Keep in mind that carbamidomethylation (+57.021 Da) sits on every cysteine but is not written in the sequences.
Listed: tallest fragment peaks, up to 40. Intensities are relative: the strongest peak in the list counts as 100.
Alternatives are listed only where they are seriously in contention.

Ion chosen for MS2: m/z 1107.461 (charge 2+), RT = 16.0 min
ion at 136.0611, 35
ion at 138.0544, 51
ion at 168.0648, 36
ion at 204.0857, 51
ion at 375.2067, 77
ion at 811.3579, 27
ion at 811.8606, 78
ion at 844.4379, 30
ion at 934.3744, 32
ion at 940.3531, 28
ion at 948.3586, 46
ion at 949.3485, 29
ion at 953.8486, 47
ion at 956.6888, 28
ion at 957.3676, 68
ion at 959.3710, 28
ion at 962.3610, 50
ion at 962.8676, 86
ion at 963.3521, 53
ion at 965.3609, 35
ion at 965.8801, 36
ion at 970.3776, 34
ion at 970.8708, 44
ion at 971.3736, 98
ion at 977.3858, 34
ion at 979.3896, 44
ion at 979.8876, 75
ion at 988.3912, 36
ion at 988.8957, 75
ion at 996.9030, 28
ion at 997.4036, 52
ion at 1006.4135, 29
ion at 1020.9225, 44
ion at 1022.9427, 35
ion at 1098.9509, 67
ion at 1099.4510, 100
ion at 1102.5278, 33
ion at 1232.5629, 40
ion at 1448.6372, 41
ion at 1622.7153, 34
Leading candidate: SSSSEDSSSEEEEGQRQPMK, probability 0.60
Measured neutral mass: 2212.907 Da
Explained peaks: y3 = 375.2067, y14(2+) = 811.3579, y7 = 844.4379, p-17(2+) = 1098.9509, p-17(2+) isotope = 1099.4510, y9 = 1102.5278

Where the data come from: The sample material stems from Mus musculus. Recorded for this sample: strain: Min6; material: pancreatic beta cell line cells; treatment: anti-Flag pull-down; extract: Flag immunoprecipitation eluate. The protease used was trypsin. Fragmentation by HCD; spectra measured on Orbitrap Fusion Lumos.